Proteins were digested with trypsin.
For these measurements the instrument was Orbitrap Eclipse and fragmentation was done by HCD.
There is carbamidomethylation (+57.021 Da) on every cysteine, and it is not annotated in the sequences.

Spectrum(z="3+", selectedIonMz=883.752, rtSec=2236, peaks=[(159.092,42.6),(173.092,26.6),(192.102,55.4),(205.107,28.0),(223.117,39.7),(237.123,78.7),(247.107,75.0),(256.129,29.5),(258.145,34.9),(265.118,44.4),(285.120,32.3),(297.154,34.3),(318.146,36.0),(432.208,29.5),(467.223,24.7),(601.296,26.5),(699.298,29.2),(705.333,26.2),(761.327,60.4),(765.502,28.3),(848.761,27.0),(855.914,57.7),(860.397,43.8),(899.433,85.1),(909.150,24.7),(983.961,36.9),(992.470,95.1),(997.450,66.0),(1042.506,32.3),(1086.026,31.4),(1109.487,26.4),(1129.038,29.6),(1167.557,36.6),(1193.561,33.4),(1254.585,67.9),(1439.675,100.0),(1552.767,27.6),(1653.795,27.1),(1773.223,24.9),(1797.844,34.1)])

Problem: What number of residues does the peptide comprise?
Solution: Residues: 24.

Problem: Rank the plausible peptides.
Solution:
1) YTAGSSVWSGTLGQSGLHVCYYQK, 99%

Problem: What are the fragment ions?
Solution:
Imm-W	159.09
internal-TA	173.09
a2	237.12
b2-H2O	247.11
y2-NH3	258.15
b2	265.12
b3-H2O	318.15
y4	601.30
y5	761.33
y15(2+)	855.91
y6	860.40
y16(2+)	899.43
y17-NH3(2+)	983.96
y17(2+)	992.47
y7	997.45
y20(2+)	1129.04
y9	1167.56
y10	1254.59
y12	1439.68
y13	1552.77
y14	1653.80
y16	1797.84

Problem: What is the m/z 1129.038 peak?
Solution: At m/z 1129.038 the ion is y20(2+), which denotes the last 20 residues (SSVWSGTLGQSGLHVCYYQK), charge 2+.

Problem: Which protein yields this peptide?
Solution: Mitochondrial import receptor subunit TOM40 homolog 1 (Tom40, Q9U4L6), residues 237 to 260.